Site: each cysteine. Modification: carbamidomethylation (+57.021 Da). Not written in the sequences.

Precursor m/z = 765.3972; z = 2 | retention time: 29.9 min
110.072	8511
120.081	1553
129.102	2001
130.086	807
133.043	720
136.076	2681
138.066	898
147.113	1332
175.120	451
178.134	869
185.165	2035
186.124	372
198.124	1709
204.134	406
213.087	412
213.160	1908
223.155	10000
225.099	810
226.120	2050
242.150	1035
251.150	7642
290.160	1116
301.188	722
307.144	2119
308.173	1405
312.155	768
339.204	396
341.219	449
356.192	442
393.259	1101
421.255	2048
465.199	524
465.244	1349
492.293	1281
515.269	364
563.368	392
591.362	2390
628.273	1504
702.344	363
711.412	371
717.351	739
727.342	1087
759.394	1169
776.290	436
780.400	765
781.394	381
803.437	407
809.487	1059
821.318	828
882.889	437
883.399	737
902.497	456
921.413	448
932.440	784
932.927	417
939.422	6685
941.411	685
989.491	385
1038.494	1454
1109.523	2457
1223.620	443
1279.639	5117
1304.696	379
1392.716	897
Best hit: HIGIAVPDVYSACK
Match confidence: probable
Other candidates: none in contention
PTMs: only the fixed ones
Calculated monoisotopic mass: 1528.7708 Da
Share of listed intensity explained: 73%
Bonds covered: 10 of 13
Protein match: Lactoylglutathione lyase (GLO1, Q04760)
Residues: 127-140
Observed mass: 1528.780 Da
Fragment matches: [(110.072, "immonium H"), (129.102, "y(1)-H2O"), (130.086, "y(1)-NH3"), (133.043, "immonium C(cam)"), (136.076, "immonium Y"), (147.113, "y(1)"), (213.087, "PD internal"), (223.155, "a(2)"), (242.150, "GIA internal"), (251.150, "b(2)"), (290.160, "b(3)-H2O"), (307.144, "y(2)"), (308.173, "b(3)"), (312.155, "VPD internal"), (341.219, "GIAV internal"), (393.259, "a(4)"), (421.255, "b(4)"), (465.199, "DVYS internal"), (492.293, "b(5)"), (563.368, "a(6)"), (591.362, "b(6)"), (628.273, "y(5)"), (727.342, "y(6)"), (803.437, "b(8)"), (902.497, "b(9)"), (921.413, "y(8)-H2O"), (939.422, "y(8)"), (1038.494, "y(9)"), (1109.523, "y(10)"), (1223.620, "b(12)"), (1279.639, "y(12)"), (1392.716, "y(13)")]

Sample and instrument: Origin (species): Homo sapiens. Conditions of this sample: run type: fraction series; strain: Hep3B; material: cells; health: hepatocellular carcinoma; method: Q Exactive, data-dependent LC-MS/MS; fraction: fraction 9. The fragmentation method was HCD.